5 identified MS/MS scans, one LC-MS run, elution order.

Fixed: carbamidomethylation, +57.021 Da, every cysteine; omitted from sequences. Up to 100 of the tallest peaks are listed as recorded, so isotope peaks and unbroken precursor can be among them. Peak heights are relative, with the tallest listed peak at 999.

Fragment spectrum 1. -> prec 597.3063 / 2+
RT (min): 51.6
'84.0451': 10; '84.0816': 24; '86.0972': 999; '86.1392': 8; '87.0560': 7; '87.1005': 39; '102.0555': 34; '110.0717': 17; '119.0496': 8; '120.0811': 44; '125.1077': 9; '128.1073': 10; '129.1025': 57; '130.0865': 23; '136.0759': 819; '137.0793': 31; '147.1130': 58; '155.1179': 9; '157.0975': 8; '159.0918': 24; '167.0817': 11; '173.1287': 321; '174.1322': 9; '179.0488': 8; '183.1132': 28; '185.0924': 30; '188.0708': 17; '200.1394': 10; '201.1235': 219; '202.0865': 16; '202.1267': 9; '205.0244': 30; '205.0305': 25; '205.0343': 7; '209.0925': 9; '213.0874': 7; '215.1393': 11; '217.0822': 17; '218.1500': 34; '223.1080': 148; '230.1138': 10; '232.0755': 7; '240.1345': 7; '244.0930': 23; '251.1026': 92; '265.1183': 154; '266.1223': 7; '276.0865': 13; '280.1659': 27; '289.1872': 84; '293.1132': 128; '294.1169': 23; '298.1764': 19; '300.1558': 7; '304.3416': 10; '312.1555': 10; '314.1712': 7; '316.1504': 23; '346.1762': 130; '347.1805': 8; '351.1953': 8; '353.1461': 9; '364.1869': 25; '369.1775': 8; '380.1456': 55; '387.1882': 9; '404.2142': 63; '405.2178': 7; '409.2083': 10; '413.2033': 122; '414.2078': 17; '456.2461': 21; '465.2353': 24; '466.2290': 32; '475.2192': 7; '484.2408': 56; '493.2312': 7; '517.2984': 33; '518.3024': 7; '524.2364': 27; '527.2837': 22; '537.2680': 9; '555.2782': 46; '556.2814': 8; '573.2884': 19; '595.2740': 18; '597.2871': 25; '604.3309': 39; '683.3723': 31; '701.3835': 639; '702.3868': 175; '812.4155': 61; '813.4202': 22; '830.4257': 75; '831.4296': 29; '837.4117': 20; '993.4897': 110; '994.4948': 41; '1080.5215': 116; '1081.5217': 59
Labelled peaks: 84.05 imm(E-H2O); 84.08 imm(K-NH3); 86.10 imm(L/I); 87.10 imm(L/I) 13C; 102.06 imm(E); 129.10 y(1)-H2O; 130.09 y(1)-NH3; 136.08 imm(Y); 137.08 imm(Y) 13C; 147.11 y(1); 157.10 PS-CO internal; 167.08 PS-H2O internal; 173.13 a(2); 174.13 a(2) 13C; 183.11 b(2)-H2O; 185.09 PS internal; 200.14 y(2)-H2O; 201.12 b(2); 202.13 b(2) 13C; 218.15 y(2); 223.11 SY-CO internal; 251.10 SY internal; 265.12 YE-CO internal; 266.12 YE-CO internal 13C; 280.17 PSL-H2O internal; 289.19 y(3); 293.11 YE internal; 294.12 YE internal 13C; 298.18 PSL internal; 300.16 LDA internal; 316.15 SLD internal; 346.18 b(3)-H2O; 347.18 b(3)-H2O 13C; 351.20 y(7)^2; 364.19 b(3); 380.15 SYE internal; 387.19 y(4)-NH3; 404.21 y(4); 405.22 y(4) 13C; 413.20 PSLD internal; 414.21 PSLD internal 13C; 465.24 a(4); 475.22 b(4)-H2O; 484.24 PSLDA internal; 493.23 b(4); 517.30 y(5); 518.30 y(5) 13C; 555.28 PSLDAA internal; 556.28 PSLDAA internal 13C; 604.33 y(6); 683.37 y(7)-H2O; 701.38 y(7); 702.39 y(7) 13C; 812.42 y(8)-H2O; 813.42 y(8)-H2O 13C; 830.43 y(8); 831.43 y(8) 13C; 993.49 y(9); 994.49 y(9) 13C; 1080.52 y(10); 1081.52 y(10) 13C
Call: ISYEPSLDAAK (very high)
Intensity explained: 90% | Backbone bonds with an ion: 10 of 10 | Precursor neutral mass: 1192.598 Da

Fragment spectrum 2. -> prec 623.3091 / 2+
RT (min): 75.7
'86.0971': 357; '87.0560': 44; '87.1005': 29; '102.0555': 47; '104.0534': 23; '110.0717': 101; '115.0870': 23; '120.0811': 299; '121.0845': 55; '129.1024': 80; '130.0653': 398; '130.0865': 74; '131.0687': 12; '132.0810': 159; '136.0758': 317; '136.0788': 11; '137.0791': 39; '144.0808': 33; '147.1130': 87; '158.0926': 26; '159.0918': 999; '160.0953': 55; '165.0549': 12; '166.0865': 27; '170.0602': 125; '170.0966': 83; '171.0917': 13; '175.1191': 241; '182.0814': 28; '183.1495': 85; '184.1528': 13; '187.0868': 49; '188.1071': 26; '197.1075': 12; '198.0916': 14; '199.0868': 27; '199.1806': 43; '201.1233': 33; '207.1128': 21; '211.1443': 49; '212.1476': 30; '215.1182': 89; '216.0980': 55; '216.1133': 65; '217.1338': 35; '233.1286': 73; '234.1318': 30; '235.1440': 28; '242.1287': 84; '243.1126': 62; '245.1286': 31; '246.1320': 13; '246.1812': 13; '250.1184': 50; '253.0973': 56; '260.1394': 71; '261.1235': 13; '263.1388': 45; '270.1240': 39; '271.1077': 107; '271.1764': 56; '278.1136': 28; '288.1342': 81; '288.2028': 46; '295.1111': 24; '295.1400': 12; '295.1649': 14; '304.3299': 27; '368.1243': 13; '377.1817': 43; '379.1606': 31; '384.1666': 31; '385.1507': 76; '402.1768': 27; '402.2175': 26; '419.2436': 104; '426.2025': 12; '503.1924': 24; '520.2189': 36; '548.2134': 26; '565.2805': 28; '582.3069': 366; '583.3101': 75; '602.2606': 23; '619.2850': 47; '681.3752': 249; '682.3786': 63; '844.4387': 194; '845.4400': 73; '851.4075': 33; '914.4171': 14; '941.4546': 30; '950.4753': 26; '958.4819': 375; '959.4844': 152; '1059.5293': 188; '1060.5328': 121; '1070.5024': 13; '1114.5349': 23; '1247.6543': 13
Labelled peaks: 86.10 imm(L/I); 87.06 imm(N); 87.10 imm(L/I) 13C; 104.05 imm(M); 136.08 imm(Y); 137.08 imm(Y) 13C; 158.09 y(1)-NH3; 159.09 imm(W); 160.10 imm(W) 13C; 175.12 y(1); 216.10 TN internal; 235.14 YV-CO internal; 250.12 NY-CO internal; 260.14 a(2); 263.14 YV internal; 270.12 b(2)-H2O; 271.18 y(2)-NH3; 278.11 NY internal; 288.13 b(2); 288.20 y(2); 295.11 YM internal; 377.18 NYV internal; 379.16 TNY internal; 384.17 b(3)-H2O; 385.15 b(3)-NH3; 402.18 b(3); 402.22 y(3)-NH3; 419.24 y(3); 426.20 YVY internal; 548.21 b(4)-NH3; 565.28 y(4)-NH3; 582.31 y(4); 583.31 y(4) 13C; 681.38 y(5); 682.38 y(5) 13C; 844.44 y(6); 845.44 y(6) 13C; 941.45 y(7)-NH3; 958.48 y(7); 959.48 y(7) 13C; 1059.53 y(8); 1060.53 y(8) 13C
Call: WTNYVYMIR (very high)
Intensity explained: 62% | Backbone bonds with an ion: 8 of 8 | Precursor neutral mass: 1244.604 Da

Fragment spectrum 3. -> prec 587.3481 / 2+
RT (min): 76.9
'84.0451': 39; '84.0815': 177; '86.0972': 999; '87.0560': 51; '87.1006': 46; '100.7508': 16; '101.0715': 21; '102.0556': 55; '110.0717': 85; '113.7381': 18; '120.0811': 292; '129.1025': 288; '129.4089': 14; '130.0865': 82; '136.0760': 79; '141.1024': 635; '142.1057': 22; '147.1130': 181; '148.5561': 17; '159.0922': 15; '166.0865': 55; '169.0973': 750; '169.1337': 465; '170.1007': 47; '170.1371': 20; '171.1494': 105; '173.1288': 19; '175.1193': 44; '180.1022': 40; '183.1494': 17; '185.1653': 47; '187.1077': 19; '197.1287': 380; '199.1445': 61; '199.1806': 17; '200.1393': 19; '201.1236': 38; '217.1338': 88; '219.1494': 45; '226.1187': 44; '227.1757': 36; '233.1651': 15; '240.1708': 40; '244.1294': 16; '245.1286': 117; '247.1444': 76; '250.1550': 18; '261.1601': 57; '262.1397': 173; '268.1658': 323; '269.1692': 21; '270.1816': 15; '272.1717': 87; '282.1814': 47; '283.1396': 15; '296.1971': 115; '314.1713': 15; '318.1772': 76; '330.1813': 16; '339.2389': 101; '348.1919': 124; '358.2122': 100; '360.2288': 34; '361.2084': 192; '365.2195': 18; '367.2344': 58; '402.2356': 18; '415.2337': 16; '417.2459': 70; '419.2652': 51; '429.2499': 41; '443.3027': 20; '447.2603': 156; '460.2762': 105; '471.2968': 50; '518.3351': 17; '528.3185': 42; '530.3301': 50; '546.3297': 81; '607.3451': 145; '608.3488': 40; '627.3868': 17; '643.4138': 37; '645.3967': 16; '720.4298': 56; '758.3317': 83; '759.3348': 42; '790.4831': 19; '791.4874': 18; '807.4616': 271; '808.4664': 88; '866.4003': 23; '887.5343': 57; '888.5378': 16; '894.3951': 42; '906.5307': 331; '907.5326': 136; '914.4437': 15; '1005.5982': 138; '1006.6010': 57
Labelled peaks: 84.08 imm(K-NH3); 86.10 imm(L/I); 87.10 imm(L/I) 13C; 120.08 imm(F); 129.10 y(1)-H2O; 130.09 y(1)-NH3; 141.10 a(2); 142.11 a(2) 13C; 147.11 y(1); 169.10 b(2); 169.13 PV-CO internal; 170.10 b(2) 13C; 170.14 PV-CO internal 13C; 171.15 VV-CO internal; 173.13 SI-CO internal; 187.11 VS internal; 197.13 PV internal; 199.14 VV internal; 201.12 SI internal; 219.15 FV-CO internal; 233.17 IF-CO internal; 240.17 a(3); 244.13 y(2)-H2O; 247.14 FV internal; 250.16 b(3)-H2O; 261.16 IF internal; 262.14 y(2); 268.17 b(3); 269.17 b(3) 13C; 296.20 PVV internal; 314.17 VVD internal; 330.18 SIF-H2O internal; 339.24 a(4); 348.19 SIF internal; 360.23 IFV internal; 361.21 y(3); 367.23 b(4); 447.26 VSIF internal; 460.28 y(4); 607.35 y(5); 608.35 y(5) 13C; 720.43 y(6); 807.46 y(7); 808.47 y(7) 13C; 906.53 y(8); 907.53 y(8) 13C; 1005.60 y(9); 1006.60 y(9) 13C
Call: APVVSIFVVDK (very high)
Intensity explained: 78% | Backbone bonds with an ion: 9 of 10 | Precursor neutral mass: 1172.682 Da

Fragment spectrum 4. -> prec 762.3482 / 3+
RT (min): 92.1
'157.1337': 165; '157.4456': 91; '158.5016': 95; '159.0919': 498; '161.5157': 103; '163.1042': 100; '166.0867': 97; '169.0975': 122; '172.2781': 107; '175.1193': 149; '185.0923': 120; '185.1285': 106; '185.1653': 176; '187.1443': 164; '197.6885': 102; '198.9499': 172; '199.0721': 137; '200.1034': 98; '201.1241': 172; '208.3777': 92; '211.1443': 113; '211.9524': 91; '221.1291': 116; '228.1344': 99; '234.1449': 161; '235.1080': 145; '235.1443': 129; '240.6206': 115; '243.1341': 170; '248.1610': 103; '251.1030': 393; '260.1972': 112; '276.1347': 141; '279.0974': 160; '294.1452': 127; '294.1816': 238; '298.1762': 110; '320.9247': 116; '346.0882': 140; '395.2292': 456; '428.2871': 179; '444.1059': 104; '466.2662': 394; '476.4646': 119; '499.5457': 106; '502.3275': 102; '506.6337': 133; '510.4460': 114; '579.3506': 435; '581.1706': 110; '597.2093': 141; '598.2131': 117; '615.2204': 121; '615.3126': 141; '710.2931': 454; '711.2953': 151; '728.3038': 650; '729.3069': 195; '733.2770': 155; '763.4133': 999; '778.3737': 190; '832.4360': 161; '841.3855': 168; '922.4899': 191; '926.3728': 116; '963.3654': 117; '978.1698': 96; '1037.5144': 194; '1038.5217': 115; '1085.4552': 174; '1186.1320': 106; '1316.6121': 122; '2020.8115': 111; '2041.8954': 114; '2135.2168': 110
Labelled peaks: 294.18 y(2); 346.09 DDD internal; 395.23 y(3); 466.27 y(4); 579.35 y(5); 597.21 b(5)-H2O; 615.22 b(5); 710.29 b(6)-H2O; 711.30 b(6)-H2O 13C; 728.30 b(6); 729.31 b(6) 13C; 841.39 b(7); 922.49 y(8); 1037.51 y(9); 1038.52 y(9) 13C; 1085.46 b(9)
Call: HTCESIIEDYDDDIIATFK (very high)
Intensity explained: 32% | Backbone bonds with an ion: 10 of 18 | Precursor neutral mass: 2284.023 Da

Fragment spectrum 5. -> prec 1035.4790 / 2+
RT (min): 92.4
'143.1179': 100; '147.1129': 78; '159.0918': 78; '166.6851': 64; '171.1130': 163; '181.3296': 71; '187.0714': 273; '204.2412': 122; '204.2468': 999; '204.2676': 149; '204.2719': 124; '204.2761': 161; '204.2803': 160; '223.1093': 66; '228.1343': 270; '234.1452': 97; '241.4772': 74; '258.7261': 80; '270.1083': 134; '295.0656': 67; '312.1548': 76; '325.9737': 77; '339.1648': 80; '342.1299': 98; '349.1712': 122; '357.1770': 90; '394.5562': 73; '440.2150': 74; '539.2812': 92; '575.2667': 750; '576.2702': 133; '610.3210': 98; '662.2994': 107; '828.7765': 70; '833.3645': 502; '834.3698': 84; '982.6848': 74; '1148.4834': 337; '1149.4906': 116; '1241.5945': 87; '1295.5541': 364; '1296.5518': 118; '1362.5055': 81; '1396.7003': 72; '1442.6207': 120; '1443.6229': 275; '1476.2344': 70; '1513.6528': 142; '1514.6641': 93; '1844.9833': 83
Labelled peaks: 143.12 a(2); 147.11 y(1); 159.09 imm(W); 171.11 b(2); 187.07 GE internal; 228.13 b(3); 234.15 y(2); 339.16 b(4)-H2O; 342.13 PED internal; 349.17 y(3); 357.18 b(4); 440.22 b(5)-H2O; 539.28 b(6)-H2O; 575.27 y(5); 576.27 y(5) 13C; 610.32 b(7)-H2O; 662.30 y(6); 833.36 y(8); 834.37 y(8) 13C; 1148.48 y(10); 1149.49 y(10) 13C; 1295.55 y(11); 1296.55 y(11) 13C; 1442.62 y(12); 1513.65 y(13); 1514.66 y(13) 13C
Call: GLGETVAFFWEGNSPEDSK (very high)
Intensity explained: 58% | Backbone bonds with an ion: 13 of 18 | Precursor neutral mass: 2068.943 Da

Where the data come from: The digestion used trypsin. MS used: Q Exactive.